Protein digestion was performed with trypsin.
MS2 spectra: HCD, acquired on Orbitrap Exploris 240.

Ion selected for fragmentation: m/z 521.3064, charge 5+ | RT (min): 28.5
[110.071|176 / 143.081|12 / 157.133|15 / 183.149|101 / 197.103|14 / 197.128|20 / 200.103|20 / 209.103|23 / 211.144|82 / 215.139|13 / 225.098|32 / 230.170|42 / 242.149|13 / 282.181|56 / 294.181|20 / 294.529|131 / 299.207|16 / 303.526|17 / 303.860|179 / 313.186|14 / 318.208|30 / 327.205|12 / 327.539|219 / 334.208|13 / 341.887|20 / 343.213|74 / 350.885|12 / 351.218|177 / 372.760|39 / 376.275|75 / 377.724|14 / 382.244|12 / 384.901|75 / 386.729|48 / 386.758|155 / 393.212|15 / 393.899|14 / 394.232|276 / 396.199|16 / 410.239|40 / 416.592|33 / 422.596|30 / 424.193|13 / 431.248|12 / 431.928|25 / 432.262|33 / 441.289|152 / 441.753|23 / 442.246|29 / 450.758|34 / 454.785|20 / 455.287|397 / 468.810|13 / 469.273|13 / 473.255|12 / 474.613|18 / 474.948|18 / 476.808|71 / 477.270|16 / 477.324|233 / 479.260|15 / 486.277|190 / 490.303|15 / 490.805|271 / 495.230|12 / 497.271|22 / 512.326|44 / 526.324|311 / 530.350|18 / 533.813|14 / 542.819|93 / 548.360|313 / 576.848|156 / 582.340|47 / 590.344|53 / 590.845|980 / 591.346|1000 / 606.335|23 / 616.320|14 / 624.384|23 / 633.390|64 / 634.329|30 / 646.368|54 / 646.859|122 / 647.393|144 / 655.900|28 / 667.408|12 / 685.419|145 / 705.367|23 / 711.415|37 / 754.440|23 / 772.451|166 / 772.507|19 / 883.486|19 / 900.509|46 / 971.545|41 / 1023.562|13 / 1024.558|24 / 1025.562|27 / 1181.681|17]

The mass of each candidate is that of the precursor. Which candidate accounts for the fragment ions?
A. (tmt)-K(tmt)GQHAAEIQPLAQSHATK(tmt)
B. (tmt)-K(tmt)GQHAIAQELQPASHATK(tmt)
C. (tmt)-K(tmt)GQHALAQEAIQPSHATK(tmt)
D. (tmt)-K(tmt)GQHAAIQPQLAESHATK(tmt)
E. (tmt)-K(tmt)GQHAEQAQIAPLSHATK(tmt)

A. Number of matched b and y ions: 29 for A, 17 for B, 17 for C, 15 for D and 14 for E.

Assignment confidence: 0.99
Matched peaks: y1+ = 376.275; y2+ = 477.324; y3+ = 548.360; y4+ = 685.419; y4++ = 343.213; y5+ = 772.451; y5++ = 386.729; y6+ = 900.509; y6++ = 450.758; y7+ = 971.545; y7++ = 486.277; y8++ = 542.819; y9+ = 1181.681; y9++ = 591.346; y11+++ = 474.948; b3+ = 772.507; b3++ = 386.758; b4++ = 455.287; b4+++ = 303.860; b5++ = 490.805; b5+++ = 327.539; b6++ = 526.324; b6+++ = 351.218; b7++ = 590.845; b7+++ = 394.232; b8++ = 647.393; b8+++ = 431.928; b9++ = 711.415; b9+++ = 474.613; y3-H2O+ = 530.350; y4-H2O+ = 667.408; y4-H2O++ = 334.208; y5-H2O+ = 754.440; y5-H2O++ = 377.724; y6-NH3+ = 883.486; y6-H2O++ = 441.753; y6-NH3++ = 442.246; y7-H2O++ = 477.270; y8-H2O++ = 533.813; y10-H2O++ = 646.368; y10-NH3++ = 646.859; internal-AA = 143.081; internal-PL-CO = 183.149; internal-SH-CO = 197.103; internal-AQ = 200.103; internal-HA = 209.103; internal-PL = 211.144; internal-SH = 225.098; internal-IQ = 242.149; internal-PLA = 282.181; internal-LAQ = 313.186; internal-QPLA = 410.239; internal-AQSH = 424.193; internal-PLAQS = 497.271; internal-PLAQSH = 634.329; immonium H = 110.071; intact tag = 230.170; b8+++ iso1 = 432.262